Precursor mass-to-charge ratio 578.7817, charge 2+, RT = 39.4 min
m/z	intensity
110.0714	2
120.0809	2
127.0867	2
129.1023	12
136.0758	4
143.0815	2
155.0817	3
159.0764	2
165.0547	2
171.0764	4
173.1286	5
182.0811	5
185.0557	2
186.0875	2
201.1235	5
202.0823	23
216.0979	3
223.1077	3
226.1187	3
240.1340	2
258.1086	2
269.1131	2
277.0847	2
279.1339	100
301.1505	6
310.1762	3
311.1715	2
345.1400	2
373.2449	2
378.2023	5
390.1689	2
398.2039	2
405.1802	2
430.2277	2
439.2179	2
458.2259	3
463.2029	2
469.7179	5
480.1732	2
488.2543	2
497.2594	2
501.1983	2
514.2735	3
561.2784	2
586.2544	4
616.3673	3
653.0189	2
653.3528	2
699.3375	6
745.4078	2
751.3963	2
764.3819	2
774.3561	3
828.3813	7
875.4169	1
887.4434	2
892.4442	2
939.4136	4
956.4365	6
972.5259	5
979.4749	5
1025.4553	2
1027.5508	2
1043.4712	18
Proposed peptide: ISQEIM[+15.9949]EKY
Estimated confidence: 0.60
Next best: LSQELM[+15.9949]EKY (confidence 0.35)
Precursor neutral mass: 1155.549 Da
Labelled peaks for the leading candidate:
m/z 182.0811: y1
m/z 310.1762: y2
m/z 439.2179: y3
m/z 586.2544: y4
m/z 699.3375: y5
m/z 828.3813: y6
m/z 956.4365: y7
m/z 1043.4712: y8
m/z 201.1235: b2
m/z 458.2259: b4
m/z 764.3819: y6-CH4SO
m/z 892.4442: y7-CH4SO
m/z 939.4136: y7-NH3
m/z 469.7179: y7-H2O^2
m/z 979.4749: y8-CH4SO
m/z 1025.4553: y8-H2O
m/z 311.1715: b3-H2O
m/z 173.1286: a2
m/z 430.2277: a4
m/z 345.1400: int. SQE
m/z 390.1689: int. EIM[+15.9949]
m/z 405.1802: int. M[+15.9949]EK
m/z 136.0758: immonium Y

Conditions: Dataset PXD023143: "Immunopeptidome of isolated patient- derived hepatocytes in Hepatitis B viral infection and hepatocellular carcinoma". The sample derives from Homo sapiens. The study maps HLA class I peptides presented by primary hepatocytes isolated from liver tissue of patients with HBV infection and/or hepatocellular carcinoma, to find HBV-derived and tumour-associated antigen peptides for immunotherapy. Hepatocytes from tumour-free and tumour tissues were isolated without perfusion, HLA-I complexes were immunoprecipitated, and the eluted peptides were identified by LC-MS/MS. The sample: extract: HLA-I bound peptides (immunoprecipitation). Enzyme: none (no digestion step). Spectra from Orbitrap Fusion Lumos, fragmentation method HCD.